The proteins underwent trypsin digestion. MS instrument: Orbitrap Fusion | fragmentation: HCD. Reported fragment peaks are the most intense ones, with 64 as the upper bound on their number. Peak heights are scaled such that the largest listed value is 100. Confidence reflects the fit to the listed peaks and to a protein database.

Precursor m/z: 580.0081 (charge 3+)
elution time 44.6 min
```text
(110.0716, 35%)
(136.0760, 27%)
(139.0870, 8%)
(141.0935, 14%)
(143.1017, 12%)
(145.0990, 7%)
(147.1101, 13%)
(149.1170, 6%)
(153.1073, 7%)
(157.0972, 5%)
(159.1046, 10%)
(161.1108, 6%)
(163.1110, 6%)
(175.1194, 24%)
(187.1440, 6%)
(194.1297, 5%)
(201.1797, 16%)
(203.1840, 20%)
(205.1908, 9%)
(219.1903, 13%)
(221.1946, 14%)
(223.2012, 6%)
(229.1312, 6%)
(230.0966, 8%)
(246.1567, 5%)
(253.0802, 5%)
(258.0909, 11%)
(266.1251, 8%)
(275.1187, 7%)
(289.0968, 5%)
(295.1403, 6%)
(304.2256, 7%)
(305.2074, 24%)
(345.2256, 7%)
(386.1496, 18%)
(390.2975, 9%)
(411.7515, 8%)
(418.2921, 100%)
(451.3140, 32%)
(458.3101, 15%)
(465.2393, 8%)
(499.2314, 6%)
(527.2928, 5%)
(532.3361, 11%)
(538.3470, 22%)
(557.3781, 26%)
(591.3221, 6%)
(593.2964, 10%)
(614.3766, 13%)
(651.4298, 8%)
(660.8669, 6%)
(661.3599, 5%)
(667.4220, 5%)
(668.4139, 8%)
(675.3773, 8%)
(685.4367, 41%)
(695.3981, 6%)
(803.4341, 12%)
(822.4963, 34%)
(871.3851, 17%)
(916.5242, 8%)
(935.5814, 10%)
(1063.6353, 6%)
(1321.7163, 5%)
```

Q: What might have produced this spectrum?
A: (+304.21)-LPC(+57.02)QLHQVIVAR [0.99]

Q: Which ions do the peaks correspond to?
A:
* 418.2921 = b1
* 685.4367 = y6
* 110.0716 = Imm-H
* 822.4963 = y7
* 557.3781 = y5
* 175.1194 = y1
* 386.1496 = internal-PC(+57.02)Q
* 458.3101 = y4
* 803.4341 = b4
* 258.0909 = internal-PC(+57.02)
* 935.5814 = y8
* 390.2975 = a1
* 266.1251 = internal-HQ
* 668.4139 = y6-NH3
* 230.0966 = internal-PC(+57.02)-CO
* 411.7515 = y7^2
* 916.5242 = b5
* 675.3773 = b3
* 345.2256 = y3
* 229.1312 = y2-NH3
* 591.3221 = b7^2
* 660.8669 = y11^2
* 1063.6353 = y9
* 499.2314 = internal-PC(+57.02)QL
* 246.1567 = y2
* 289.0968 = internal-C(+57.02)Q
* 527.2928 = b6^2